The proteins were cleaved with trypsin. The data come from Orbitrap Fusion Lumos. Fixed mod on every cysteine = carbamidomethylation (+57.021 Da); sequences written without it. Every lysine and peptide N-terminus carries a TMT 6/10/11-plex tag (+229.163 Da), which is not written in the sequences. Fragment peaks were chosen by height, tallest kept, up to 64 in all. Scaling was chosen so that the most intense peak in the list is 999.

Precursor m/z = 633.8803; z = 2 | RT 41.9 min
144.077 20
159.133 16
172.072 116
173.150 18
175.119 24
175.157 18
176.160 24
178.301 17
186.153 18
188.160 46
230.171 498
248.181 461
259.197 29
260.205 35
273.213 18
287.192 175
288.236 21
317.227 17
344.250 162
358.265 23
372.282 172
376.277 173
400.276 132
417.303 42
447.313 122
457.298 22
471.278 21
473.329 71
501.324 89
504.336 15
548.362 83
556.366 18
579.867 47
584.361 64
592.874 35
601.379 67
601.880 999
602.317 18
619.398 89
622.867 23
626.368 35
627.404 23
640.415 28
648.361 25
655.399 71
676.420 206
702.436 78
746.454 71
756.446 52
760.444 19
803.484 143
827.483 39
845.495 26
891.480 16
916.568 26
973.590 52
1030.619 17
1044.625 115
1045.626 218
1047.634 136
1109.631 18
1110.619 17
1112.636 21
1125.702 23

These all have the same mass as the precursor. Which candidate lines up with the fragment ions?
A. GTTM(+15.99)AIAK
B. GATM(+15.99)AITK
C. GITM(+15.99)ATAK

Answer: C
Per candidate, the matched b and y ions number 4 for A, 3 for B and 9 for C.

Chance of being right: 0.99
Fragment matches:
- 230.171: cleaved tag
- 259.197: a1
- 287.192: b1
- 358.265: y1-H2O
- 372.282: a2
- 376.277: y1
- 400.276: b2
- 447.313: y2
- 473.329: a3
- 501.324: b3
- 548.362: y3
- 584.361: b4-CH4SO
- 601.880: parent-CH4SO^2+
- 619.398: y4
- 648.361: b4
- 655.399: b5-CH4SO
- 702.436: y5-CH4SO
- 756.446: b6-CH4SO
- 803.484: y6-CH4SO
- 827.483: b7-CH4SO
- 891.480: b7
- 916.568: y7-CH4SO